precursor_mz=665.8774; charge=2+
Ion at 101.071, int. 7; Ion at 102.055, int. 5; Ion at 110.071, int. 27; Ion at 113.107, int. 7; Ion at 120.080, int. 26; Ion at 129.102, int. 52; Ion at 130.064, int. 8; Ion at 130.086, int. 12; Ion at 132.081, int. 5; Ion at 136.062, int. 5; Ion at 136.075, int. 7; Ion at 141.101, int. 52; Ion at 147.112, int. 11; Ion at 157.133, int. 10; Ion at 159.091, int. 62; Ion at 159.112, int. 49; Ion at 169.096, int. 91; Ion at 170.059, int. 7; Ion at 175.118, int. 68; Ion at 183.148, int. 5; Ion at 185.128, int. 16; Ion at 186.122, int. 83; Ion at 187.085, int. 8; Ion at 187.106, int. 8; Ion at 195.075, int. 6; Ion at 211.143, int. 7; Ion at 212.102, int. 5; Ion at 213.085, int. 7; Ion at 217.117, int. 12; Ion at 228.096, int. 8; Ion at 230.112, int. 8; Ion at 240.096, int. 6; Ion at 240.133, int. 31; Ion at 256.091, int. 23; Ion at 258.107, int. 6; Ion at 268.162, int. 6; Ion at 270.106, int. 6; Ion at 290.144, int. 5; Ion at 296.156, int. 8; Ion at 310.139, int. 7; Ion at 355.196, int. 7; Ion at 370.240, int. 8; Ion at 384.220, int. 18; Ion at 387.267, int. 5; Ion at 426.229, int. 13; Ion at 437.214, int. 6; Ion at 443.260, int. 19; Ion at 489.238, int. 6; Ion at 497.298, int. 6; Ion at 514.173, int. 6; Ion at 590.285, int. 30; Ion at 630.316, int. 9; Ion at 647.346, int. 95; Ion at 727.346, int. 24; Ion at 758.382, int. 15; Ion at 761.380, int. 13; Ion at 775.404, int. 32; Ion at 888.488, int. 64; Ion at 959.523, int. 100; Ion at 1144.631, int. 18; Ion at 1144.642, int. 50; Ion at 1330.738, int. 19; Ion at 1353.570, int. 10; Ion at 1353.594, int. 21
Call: SVK[+57.0215]ALQPLFDR, 0.90
Modified residues: carbamidomethylation on K3; Theoretical neutral mass: 1329.7405 Da; Error: -0.2 ppm; Share of listed intensity explained: 53%; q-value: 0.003; Measured neutral mass: 1329.740 Da; Residues the ladder does not order: S1-V2, P7-L8
Peak annotations:
y8: 959.523
y5: 647.346
b2-18: 169.096
y1: 175.118
y7: 888.488
y9: 1144.642
a2: 159.112
y6: 775.404
imm(F): 120.080
b4: 443.260
precursor: 1330.738
AL internal: 185.128
y6-17: 758.382
b4-17: 426.229
AL-28 internal: 157.133
y5-17: 630.316
b2: 187.106
K[+57.0215]AL internal: 370.240
PL internal: 211.143
b3-17: 355.196
imm(Q): 101.071
y3: 437.214
y2: 290.144
PL-28 internal: 183.148

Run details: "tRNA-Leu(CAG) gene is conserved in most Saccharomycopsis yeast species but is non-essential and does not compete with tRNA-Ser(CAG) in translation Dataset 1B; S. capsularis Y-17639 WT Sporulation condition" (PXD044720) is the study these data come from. Derived from Saccharomycopsis capsularis. Cells from YM agar (25 °C, 24 days) lysed and digested with LysC/trypsin using Preomics iST kit, with or without iST fractionation; C18 nanoLC, 60 or 180 min gradient, Q Exactive DDA top-12 HCD. Recorded for this sample: strain: Y-17639; genotype: wild type; material: cells; medium: YM agar; time: 24 days; condition: sporulation. enzyme=trypsin. Run on Q Exactive. Charge deconvolution was applied to those fragments whose charge was readable.